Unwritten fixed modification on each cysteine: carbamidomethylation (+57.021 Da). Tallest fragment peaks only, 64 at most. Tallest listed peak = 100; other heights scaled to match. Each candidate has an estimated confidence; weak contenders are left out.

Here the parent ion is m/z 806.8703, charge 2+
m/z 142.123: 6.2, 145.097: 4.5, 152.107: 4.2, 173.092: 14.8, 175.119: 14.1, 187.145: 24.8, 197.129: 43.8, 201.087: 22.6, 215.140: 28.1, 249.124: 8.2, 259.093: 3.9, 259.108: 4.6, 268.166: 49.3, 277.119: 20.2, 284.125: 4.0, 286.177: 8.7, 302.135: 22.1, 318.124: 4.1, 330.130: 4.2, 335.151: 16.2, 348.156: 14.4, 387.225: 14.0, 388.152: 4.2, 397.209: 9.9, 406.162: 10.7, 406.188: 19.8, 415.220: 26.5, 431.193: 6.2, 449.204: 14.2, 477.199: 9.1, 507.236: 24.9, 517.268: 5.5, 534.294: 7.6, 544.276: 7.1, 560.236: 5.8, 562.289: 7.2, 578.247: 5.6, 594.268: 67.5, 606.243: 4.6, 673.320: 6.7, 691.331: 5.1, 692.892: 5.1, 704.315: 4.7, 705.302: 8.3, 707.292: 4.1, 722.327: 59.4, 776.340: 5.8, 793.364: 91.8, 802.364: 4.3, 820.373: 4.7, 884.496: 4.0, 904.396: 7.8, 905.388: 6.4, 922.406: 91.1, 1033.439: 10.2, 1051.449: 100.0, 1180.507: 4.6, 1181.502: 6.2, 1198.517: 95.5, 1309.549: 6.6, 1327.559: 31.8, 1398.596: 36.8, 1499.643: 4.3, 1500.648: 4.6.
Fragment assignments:
- y1, 175.119
- y2, 335.151
- y3, 406.188
- y4, 507.236
- y5, 594.268
- y6, 722.327
- y7, 793.364
- y8, 922.406
- y9, 1051.449
- y10, 1198.517
- y11, 1327.559
- y12, 1398.596
- y13, 1499.643
- b2, 215.140
- b3, 286.177
- b4, 415.220
- b5, 562.289
- b6, 691.331
- b7, 820.373
- y2-NH3, 318.124
- y6-H2O, 704.315
- y6-NH3, 705.302
- y7-NH3, 776.340
- y8-H2O, 904.396
- y8-NH3, 905.388
- y9-H2O, 1033.439
- y10-H2O, 1180.507
- y10-NH3, 1181.502
- y11-H2O, 1309.549
- b2-H2O, 197.129
- b3-H2O, 268.166
- b4-H2O, 397.209
- b5-H2O, 544.276
- b6-H2O, 673.320
- b7-H2O, 802.364
- a2, 187.145
- a4, 387.225
- a5, 534.294
- int(TA-CO), 145.097
- int(TA), 173.092
- int(AE), 201.087
- int(EF-CO), 249.124
- int(EE), 259.093
- int(EF-H2O), 259.108
- int(EF), 277.119
- int(TAE-H2O), 284.125
- int(TAE), 302.135
- int(EEA), 330.130
- int(AEF), 348.156
- int(EFE-H2O), 388.152
- int(EFE), 406.162
- int(TAEF), 449.204
- int(AEFE), 477.199
- y13 isotope, 1500.648
Best match: LTAEFEEAQSTACR, 99%
Modifications: only the fixed ones
Bonds covered: 13 of 13
Observed mass: 1611.726 Da

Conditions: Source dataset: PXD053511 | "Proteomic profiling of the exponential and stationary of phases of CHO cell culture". Sampled organism(s): Cricetulus griseus. Conditions of this sample: strain: CHO-K1GS (non-antibody producing); material: cell pellet; medium: CD FortiCHO with 4 mM L-glutamine; treatment: cycloheximide before harvest; dose: 100 µg/ml for 5 min; time: 96 h (exponential phase). For digestion, trypsin was used. Measured on Orbitrap Eclipse (HCD).